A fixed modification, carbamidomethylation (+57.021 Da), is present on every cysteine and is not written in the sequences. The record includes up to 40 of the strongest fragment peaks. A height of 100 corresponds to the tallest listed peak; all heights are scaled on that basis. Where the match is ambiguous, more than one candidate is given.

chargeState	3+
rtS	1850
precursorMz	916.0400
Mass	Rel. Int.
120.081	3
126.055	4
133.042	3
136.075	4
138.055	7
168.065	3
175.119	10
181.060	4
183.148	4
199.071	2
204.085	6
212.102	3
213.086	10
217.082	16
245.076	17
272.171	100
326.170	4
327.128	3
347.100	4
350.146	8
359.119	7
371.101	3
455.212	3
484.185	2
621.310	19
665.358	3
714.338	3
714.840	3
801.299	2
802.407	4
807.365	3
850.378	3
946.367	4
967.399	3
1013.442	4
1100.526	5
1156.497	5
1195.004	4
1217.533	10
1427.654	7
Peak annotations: 175.119 (y1 +R); 272.171 (y2 +P); 621.310 (y5 +PHD); 850.378 (y7 +ND); 1013.442 (y8 +Y); 1217.533 (y10 +GF); 1427.654 (y12 +PI); 714.338 (y12²⁺); 967.399 (y16²⁺); 245.076 (b2 +DE); 359.119 (b3 +N); 217.082 (a2); 212.102 (int NP); 213.086 (int PD); 326.170 (int PDI); 327.128 (int NPD); 347.100 (int CAD); 350.146 (int DPH); 455.212 (int PDIE); 120.081 (Imm-F); 133.042 (Imm-C(cam)); 136.075 (Imm-Y); 714.840 (y12²⁺ iso1)
Peptide: DENPDIECADCPIGFYNDPHDPR
Match confidence: 90%
Could also be: none in contention
Calculated mass: 2745.1071 Da
Precursor error: -3.3 ppm
Matched intensity: 79%
Cleavages seen: 10 of 22
Species: Homo sapiens
Residues the ladder does not order: D1-E2, P4-E7, C8-C11, P12-I13, G14-F15, N17-D18, P19-D21

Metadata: Sample from Homo sapiens. Recorded for this sample: material: urine; clinical group: healthy; extract: protein fraction (ultrafiltration retentate, digested); fraction: fraction 3-5; method: LC-MS/MS, Q Exactive. The fragments were produced by HCD.